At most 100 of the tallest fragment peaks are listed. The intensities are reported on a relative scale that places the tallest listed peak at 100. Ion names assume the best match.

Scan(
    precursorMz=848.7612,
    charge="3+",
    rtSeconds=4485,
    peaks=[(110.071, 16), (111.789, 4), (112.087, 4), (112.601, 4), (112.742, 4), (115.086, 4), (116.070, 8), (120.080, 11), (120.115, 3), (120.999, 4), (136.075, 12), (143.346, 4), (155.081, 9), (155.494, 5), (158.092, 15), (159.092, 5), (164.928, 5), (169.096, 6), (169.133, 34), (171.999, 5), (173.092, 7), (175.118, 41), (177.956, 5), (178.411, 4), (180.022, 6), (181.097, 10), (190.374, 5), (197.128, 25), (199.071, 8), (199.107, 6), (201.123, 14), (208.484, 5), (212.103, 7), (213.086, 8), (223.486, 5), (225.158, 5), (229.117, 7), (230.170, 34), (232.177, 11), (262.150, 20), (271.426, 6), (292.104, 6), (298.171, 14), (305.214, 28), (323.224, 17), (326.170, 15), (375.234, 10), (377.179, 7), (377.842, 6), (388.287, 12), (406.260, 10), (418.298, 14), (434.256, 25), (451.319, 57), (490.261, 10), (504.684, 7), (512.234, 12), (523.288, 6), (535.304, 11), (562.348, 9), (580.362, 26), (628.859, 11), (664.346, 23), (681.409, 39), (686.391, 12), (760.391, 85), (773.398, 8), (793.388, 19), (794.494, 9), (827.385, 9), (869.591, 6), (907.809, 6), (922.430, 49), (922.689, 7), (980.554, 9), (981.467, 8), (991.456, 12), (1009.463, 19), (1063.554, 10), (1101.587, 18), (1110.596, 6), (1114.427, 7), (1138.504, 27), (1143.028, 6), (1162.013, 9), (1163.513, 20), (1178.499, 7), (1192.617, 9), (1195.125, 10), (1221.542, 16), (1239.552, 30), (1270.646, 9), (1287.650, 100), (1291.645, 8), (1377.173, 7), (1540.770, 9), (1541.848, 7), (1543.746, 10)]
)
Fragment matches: y1 at 451.319 | y2 at 580.362 | y3 at 681.409 | y4 at 794.494 | y6 at 980.554 | b1 at 434.256 | b2 at 535.304 | b3 at 664.346 | b4 at 793.388 | b5 at 922.430 | b6 at 1009.463 | b7 at 1138.504 | b8 at 1239.552 | y2-H2O at 562.348 | b6-H2O at 991.456 | b8-H2O at 1221.542 | a1 at 406.260 | a6 at 981.467 | internal-PVE at 326.170 | internal-PVEAD at 512.234 | whole tag at 305.214
Possible sequences:
* [+304.2071]-ETEEESETPVEADLTEK[+304.2071] 99%
Calculated monoisotopic mass: 2543.2623 Da
Cleavages seen: 13 of 16
Protein's organism: Mus musculus
Neutral mass: 2543.262 Da
Order not shown by the fragments: P9-E11, A12-D13

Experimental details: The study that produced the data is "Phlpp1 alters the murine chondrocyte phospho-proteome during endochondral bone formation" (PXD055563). The sample was prepared from Mus musculus. Experimental condition: material: chondrocytes; extract: total protein (unenriched); fraction: 02. Digested with trypsin. Analysis was carried out on Orbitrap Fusion Lumos.